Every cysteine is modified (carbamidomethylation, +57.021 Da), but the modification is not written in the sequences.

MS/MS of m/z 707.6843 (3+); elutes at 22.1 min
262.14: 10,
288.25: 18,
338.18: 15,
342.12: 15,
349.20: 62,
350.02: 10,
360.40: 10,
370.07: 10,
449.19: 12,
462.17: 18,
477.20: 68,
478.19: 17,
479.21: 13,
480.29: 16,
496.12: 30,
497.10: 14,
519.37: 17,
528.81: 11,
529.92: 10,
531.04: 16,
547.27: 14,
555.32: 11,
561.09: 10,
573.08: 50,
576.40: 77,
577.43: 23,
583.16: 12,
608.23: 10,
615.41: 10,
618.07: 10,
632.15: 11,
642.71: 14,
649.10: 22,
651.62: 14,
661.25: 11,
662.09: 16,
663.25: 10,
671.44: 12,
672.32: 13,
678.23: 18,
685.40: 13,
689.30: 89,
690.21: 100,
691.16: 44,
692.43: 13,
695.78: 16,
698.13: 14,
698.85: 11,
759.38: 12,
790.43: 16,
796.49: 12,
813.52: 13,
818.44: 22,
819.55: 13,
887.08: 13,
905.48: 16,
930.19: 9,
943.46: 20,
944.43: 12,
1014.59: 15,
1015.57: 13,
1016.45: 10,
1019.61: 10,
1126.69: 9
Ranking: {"TEELNKEVASNSELVQSSR isolated at M+1": 0.90}
Modified residues: none | Calculated mass: 2119.0393 Da | Explained intensity: 41%
Fragment ions:
m/z 262.14: y2
m/z 349.20: y3
m/z 477.20: y4
m/z 576.40: y5
m/z 689.30: y6
m/z 818.44: y7
m/z 905.48: y8
m/z 1019.61: y9
m/z 943.46: b8
m/z 1014.59: b9
m/z 608.23: b11^2+
m/z 930.19: b17^2+
m/z 671.44: y6-18
m/z 342.12: b3-18
m/z 813.52: b15-18^2+
m/z 350.02: y3 iso1
m/z 478.19: y4 iso1
m/z 577.43: y5 iso1
m/z 819.55: y7 iso1
m/z 944.43: b8 iso1

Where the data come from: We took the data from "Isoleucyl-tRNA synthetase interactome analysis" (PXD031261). Source species: Homo sapiens. Sample conditions: strain: HEK293T; material: cells; extract: anti-Flag affinity purification eluate, in-gel tryptic digest. Enzyme: trypsin. How were the spectra acquired? On Orbitrap Fusion Lumos, using CID. Fragment m/z values are accurate only to about 0.5.